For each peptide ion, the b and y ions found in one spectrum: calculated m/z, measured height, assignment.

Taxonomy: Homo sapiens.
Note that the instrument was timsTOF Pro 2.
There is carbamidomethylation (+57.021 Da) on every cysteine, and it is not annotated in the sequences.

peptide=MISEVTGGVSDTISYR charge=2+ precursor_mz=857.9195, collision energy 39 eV
```text
#1 245.132=34 (b2)
#2 332.164=25 (b3)
#3 338.182=32 (y2)
#4 425.214=62 (y3)
#5 461.206=83 (b4)
#6 538.298=24 (y4)
#7 560.275=100 (b5)
#8 639.346=20 (y5)
#9 661.323=55 (b6)
#10 718.344=22 (b7)
#11 754.373=12 (y6)
#12 775.365=12 (b8)
#13 841.405=31 (y7)
#14 874.434=34 (b9)
#15 940.473=41 (y8)
#16 961.466=23 (b10)
#17 997.495=25 (y9)
#18 1054.516=40 (y10)
#19 1155.564=32 (y11)
#20 1254.632=6 (y12)
```

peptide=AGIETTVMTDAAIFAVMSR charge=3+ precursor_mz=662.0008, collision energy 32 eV
```text
#1 393.191=50 (y3)
#2 492.260=90 (y4)
#3 563.297=54 (y5)
#4 710.365=21 (y6)
#5 823.449=100 (y7)
#6 965.524=42 (y9)
```

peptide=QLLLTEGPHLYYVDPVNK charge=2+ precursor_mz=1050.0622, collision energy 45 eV
```text
#1 261.156=39 (y2)
#2 355.234=49 (b3)
#3 457.277=75 (y4)
#4 468.318=84 (b4)
#5 569.366=72 (b5)
#6 572.304=100 (y5)
#7 671.372=37 (y6)
#8 698.408=21 (b6)
#9 755.430=19 (b7)
#10 1110.583=81 (y9)
```

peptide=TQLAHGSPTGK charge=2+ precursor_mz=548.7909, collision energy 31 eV
```text
#1 230.114=92 (b2)
#2 305.182=35 (y3)
#3 343.198=48 (b3)
#4 402.235=99 (y4)
#5 414.235=27 (b4)
#6 489.267=40 (y5)
#7 546.288=86 (y6)
#8 551.294=100 (b5)
#9 608.315=43 (b6)
#10 683.347=90 (y7)
#11 695.347=47 (b7)
#12 754.384=66 (y8)
#13 867.468=53 (y9)
#14 893.448=29 (b9)
#15 950.469=16 (b10)
#16 995.527=16 (y10)
```

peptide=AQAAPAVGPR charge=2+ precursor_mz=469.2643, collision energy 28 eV
```text
#1 271.140=58 (b3)
#2 329.193=59 (y3)
#3 428.262=33 (y4)
#4 499.299=12 (y5)
#5 596.352=81 (y6)
#6 667.389=27 (y7)
#7 738.426=100 (y8)
#8 866.484=28 (y9)
```

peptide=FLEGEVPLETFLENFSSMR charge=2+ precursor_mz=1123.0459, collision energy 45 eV
```text
#1 261.160=100 (b2)
#2 390.202=61 (b3)
#3 393.191=41 (y3)
#4 480.223=20 (y4)
#5 576.266=20 (b5)
#6 675.335=63 (b6)
#7 772.388=75 (b7)
#8 870.377=49 (y7)
#9 983.461=94 (y8)
#10 1014.514=96 (b9)
```

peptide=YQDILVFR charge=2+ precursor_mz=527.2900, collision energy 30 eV
```text
#1 292.129=9 (b2)
#2 322.187=13 (y2)
#3 407.156=19 (b3)
#4 421.256=20 (y3)
#5 520.240=1 (b4)
#6 534.340=34 (y4)
#7 633.324=1 (b5)
#8 647.424=35 (y5)
#9 732.393=1 (b6)
#10 762.451=100 (y6)
#11 890.509=19 (y7)
```

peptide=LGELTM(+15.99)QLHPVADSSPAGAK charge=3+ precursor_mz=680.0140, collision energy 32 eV
```text
#1 275.171=22 (y3)
#2 300.155=58 (b3)
#3 402.198=22 (y9++)
#4 413.239=40 (b4)
#5 500.259=29 (y11++)
#6 520.266=13 (b9++)
#7 530.293=14 (y6)
#8 568.788=47 (y12++)
#9 568.792=22 (b10++)
#10 617.325=4 (y7)
#11 618.326=41 (b11++)
#12 625.330=23 (y13++)
#13 661.323=15 (b6)
#14 689.360=38 (y14++)
#15 732.352=9 (y8)
#16 762.877=20 (y15++)
#17 789.381=13 (b7)
#18 803.389=4 (y9)
#19 813.401=100 (y16++)
#20 869.943=24 (y17++)
#21 882.435=4 (b17++)
#22 902.458=16 (y10)
#23 902.465=4 (b8)
#24 910.946=13 (b18++)
#25 934.465=4 (y18++)
#26 962.975=35 (y19++)
#27 999.511=17 (y11)
#28 1039.524=13 (b9)
```

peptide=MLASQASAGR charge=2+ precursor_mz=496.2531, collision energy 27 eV
```text
#1 245.132=19 (b2)
#2 303.178=9 (y3)
#3 316.169=19 (b3)
#4 390.210=12 (y4)
#5 461.247=28 (y5)
#6 531.260=16 (b5)
#7 589.305=18 (y6)
#8 676.337=39 (y7)
#9 747.374=100 (y8)
#10 860.458=22 (y9)
```

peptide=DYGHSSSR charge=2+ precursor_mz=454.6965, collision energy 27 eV
```text
#1 262.151=3 (y2)
#2 279.098=12 (b2)
#3 336.119=3 (b3)
#4 349.183=26 (y3)
#5 436.215=100 (y4)
#6 473.178=3 (b4)
#7 560.210=5 (b5)
#8 573.274=20 (y5)
#9 630.295=68 (y6)
#10 793.359=5 (y7)
```

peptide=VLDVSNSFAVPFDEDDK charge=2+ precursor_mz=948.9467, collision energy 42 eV
```text
#1 328.187=26 (b3)
#2 377.167=47 (y3)
#3 427.255=52 (b4)
#4 506.209=33 (y4)
#5 514.287=27 (b5)
#6 621.236=40 (y5)
#7 628.330=9 (b6)
#8 715.362=39 (b7)
#9 768.305=37 (y6)
#10 862.430=34 (b8)
#11 865.357=100 (y7)
#12 933.468=22 (b9)
#13 964.426=40 (y8)
#14 1032.536=31 (b10)
#15 1035.463=10 (y9)
#16 1129.589=30 (b11)
#17 1269.563=18 (y11)
```

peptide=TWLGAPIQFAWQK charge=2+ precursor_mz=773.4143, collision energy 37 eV
```text
#1 288.134=100 (b2)
#2 458.240=56 (b4)
#3 461.251=56 (y3)
#4 529.277=76 (b5)
#5 532.288=35 (y4)
#6 807.415=43 (y6)
#7 920.499=16 (y7)
#8 1017.552=78 (y8)
#9 1145.610=16 (y10)
```